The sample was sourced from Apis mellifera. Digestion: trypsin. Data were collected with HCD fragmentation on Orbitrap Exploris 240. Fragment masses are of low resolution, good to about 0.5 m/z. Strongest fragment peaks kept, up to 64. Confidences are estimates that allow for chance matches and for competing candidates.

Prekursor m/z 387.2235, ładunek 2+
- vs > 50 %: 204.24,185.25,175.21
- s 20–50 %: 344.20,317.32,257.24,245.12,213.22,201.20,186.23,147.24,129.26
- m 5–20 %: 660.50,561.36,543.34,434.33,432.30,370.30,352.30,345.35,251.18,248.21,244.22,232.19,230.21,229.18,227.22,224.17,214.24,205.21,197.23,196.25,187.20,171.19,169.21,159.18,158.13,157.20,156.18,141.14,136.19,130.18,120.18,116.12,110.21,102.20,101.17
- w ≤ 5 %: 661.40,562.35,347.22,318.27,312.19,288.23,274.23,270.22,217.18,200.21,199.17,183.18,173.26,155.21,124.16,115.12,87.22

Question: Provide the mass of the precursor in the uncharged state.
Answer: Take the m/z, subtract 1.00728, multiply what remains by 2, and you get 772.432 Da.

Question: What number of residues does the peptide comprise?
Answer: Peptide length = 7 residues.

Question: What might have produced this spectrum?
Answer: LVEDIGK
Match probability: 0.99

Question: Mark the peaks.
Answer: 129.26 y1-H2O, 147.24 y1, 185.25 a2, 204.24 y2, 213.22 b2, 317.32 y3, 432.30 y4, 543.34 y5-H2O, 561.36 y5, 562.35 y5 M+1, 660.50 y6, 661.40 y6 M+1